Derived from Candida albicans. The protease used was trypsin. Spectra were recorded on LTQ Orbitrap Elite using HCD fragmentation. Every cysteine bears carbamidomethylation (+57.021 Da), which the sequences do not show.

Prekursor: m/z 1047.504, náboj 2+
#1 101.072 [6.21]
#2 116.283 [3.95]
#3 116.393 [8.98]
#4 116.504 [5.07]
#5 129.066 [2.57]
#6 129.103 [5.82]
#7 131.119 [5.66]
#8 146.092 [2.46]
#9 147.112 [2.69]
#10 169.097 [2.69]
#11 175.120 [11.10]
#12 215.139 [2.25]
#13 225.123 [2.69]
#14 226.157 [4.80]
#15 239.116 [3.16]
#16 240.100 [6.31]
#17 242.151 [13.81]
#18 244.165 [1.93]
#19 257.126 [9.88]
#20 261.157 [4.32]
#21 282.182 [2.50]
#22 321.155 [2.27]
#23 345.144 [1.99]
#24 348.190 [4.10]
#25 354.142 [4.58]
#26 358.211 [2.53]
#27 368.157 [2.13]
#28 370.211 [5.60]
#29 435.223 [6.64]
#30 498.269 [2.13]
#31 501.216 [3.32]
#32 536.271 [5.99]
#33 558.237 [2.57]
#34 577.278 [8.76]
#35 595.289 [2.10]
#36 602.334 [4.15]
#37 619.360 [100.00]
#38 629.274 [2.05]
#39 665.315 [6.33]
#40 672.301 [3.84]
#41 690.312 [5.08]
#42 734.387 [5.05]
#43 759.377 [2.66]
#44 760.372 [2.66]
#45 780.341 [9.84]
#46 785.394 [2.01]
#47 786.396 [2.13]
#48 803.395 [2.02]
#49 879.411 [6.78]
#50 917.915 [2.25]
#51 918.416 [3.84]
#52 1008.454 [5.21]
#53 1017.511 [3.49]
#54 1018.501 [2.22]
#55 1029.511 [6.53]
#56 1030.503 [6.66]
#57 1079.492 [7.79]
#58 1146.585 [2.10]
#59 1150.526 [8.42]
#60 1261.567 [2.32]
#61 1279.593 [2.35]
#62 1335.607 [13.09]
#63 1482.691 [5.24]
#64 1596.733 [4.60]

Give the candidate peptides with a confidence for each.
- LQQQNFGQAAEVDETSSNK (prob. 0.90)

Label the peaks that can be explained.
147.11 [y1 +K], 261.16 [y2 +N], 348.19 [y3 +S], 435.22 [y4 +S], 536.27 [y5 +T], 665.32 [y6 +E], 780.34 [y7 +D], 879.41 [y8 +V], 1008.45 [y9 +E], 1079.49 [y10 +A], 1150.53 [y11 +A], 1335.61 [y13 +GQ], 1482.69 [y14 +F], 1596.73 [y15 +N], 242.15 [b2 +LQ], 370.21 [b3 +Q], 498.27 [b4 +Q], 759.38 [b6 +NF], 129.10 [y1-18], 1261.57 [y12-17], 917.92 [y17-18^2+], 918.42 [y17-17^2+], 225.12 [b2-17], 595.29 [b5-17], 257.13 [int(GQA)], 101.07 [imm(Q)]

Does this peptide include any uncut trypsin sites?
Missed cleavages: none.

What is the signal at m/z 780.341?
mz=780.341; ion=y7; description=the last 7 residues (DETSSNK), charge 1+

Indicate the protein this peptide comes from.
High-affinity iron permease (FTR1, A0A1D8PFV0), residues 355 to 373.